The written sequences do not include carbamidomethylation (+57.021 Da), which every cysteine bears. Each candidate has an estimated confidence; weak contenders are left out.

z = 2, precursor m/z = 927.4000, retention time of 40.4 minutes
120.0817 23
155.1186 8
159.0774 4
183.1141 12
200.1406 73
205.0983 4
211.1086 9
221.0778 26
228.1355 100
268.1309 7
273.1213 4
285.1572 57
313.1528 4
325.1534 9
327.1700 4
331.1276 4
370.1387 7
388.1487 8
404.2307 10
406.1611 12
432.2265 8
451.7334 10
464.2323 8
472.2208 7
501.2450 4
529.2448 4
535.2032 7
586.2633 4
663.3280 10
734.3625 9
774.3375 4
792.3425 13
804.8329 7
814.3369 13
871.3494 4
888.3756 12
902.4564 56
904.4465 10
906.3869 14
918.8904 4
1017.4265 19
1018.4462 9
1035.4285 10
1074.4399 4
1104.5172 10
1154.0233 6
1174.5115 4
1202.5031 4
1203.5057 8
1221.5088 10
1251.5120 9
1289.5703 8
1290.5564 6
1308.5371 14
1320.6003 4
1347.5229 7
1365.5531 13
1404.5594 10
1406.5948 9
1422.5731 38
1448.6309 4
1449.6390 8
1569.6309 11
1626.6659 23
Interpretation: NLGFGGGSEENKEEGGASD
ID confidence: 99%
Alternative assignments: n/a
PTMs: none
Calculated monoisotopic mass: 1852.7711 Da
Precursor mass error: +7.7 ppm
Matched intensity: 69%
Backbone bonds with an ion: 12 of 18
Protein match: Complexin-4 (CPLX4, Q7Z7G2)
Protein positions: 15-33
Protein's organism: Homo sapiens
Neutral mass: 1852.785 Da
Order taken from the database: N1-L2, S8-E9, K12-E13, G15-A17, S18-D19
Explained peaks:
120.0817  Imm-F
159.0774  internal-AS
200.1406  a2
205.0983  internal-GF
211.1086  b2-NH3
221.0778  y2
228.1355  b2
268.1309  b3-NH3
273.1213  internal-GGAS
285.1572  b3
331.1276  y4-H2O
388.1487  y5-H2O
404.2307  a4
406.1611  y5
432.2265  b4
472.2208  b5-NH3
529.2448  b6-NH3
535.2032  y6
586.2633  b7-NH3
774.3375  y8-H2O
792.3425  y8
804.8329  y17-H2O++
888.3756  y9-H2O
906.3869  y9
918.8904  p-NH3++
1017.4265  y10-H2O
1035.4285  y10
1251.5120  y12
1308.5371  y13
1347.5229  y14-H2O
1365.5531  y14
1404.5594  y15-H2O
1422.5731  y15
1448.6309  b14
1569.6309  y16
1626.6659  y17

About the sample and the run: The biological material was derived from Homo sapiens. Fragmented by HCD.